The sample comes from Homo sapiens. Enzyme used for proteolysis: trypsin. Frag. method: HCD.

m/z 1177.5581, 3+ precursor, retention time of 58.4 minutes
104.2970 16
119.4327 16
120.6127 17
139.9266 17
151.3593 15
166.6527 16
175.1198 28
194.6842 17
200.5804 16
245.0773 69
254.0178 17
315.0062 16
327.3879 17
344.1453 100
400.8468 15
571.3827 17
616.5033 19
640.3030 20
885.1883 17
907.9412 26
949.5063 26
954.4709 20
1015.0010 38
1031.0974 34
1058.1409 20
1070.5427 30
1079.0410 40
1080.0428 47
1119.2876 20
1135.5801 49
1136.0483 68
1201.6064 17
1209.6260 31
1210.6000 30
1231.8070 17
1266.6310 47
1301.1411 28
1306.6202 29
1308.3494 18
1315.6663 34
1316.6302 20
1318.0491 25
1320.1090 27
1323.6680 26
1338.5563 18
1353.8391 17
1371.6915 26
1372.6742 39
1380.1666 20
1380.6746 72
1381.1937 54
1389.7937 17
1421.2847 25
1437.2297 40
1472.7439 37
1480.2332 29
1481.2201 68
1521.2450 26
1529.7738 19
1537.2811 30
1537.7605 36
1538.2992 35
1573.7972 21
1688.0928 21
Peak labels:
y1: 175.1198
y8: 949.5063
y10: 1201.6064
y11: 1315.6663
y15^2: 907.9412
y17^2: 1015.0010
y18^2: 1079.0410
y19^2: 1135.5801
y21^2: 1266.6310
y22^2: 1323.6680
y23^2: 1380.6746
y24^2: 1437.2297
y26^2: 1537.7605
b2: 245.0773
b3: 344.1453
y18-17^2: 1070.5427
y23-18^2: 1371.6915
b6-18: 640.3030
Ranked matches: {"EDVLNSLNNN(deam)FLQTLNQAWNDHQTAMVMIR": "leaning", "EDVLNSLNN(deam)NFLQTLNQAWNDHQTAMVMIR": "doubtful"}
Positional isomers that this scan does not fully resolve.
Source protein: Cullin-3 (CUL3, Q13618) | Residues: 91-120 | Taxon: Homo sapiens | Observed mass: 3529.652 Da